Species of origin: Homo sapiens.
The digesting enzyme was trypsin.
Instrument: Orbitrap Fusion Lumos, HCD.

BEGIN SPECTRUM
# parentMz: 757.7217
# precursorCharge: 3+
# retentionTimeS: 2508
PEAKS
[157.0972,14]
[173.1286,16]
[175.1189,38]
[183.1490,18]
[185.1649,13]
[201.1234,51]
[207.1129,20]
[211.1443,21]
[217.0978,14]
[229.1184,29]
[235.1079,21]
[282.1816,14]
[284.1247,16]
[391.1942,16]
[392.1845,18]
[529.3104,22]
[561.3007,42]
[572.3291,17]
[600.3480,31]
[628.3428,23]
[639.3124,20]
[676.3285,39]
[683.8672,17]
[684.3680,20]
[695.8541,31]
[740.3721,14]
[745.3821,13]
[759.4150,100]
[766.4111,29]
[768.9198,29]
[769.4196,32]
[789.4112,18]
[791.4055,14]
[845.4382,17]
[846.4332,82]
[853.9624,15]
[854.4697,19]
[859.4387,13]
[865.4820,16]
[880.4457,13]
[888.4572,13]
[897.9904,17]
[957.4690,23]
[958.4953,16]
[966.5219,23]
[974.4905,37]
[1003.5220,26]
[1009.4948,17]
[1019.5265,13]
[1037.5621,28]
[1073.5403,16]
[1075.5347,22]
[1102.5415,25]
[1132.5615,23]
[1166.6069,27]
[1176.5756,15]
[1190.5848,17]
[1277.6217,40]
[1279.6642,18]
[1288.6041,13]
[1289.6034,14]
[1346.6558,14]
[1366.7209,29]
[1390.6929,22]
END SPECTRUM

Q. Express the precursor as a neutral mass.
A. Evaluating 3 × (m/z − 1.00728) gives 2270.143 Da.

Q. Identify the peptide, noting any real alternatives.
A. {"FSENSGLGISLEATVGHHFIR": "confident, 99%"}

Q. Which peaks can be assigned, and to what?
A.
175.1189,y1
572.3291,y4
766.4111,y6
865.4820,y7
966.5219,y8
1037.5621,y9
1166.6069,y10
1366.7209,y12
683.8672,y12++
768.9198,y14++
853.9624,y16++
235.1079,b2
217.0978,b2-H2O
1288.6041,b13-NH3
207.1129,a2
684.3680,y12++ M+1
769.4196,y14++ M+1
854.4697,y16++ M+1
1289.6034,b13-NH3 M+1

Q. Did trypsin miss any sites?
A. None.

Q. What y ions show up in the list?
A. y1, y4, y6, y7, y8, y9, y10, y12, y14 and y16.

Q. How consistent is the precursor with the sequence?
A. The error is -0.5 ppm, given a calculated m/z of 757.7221.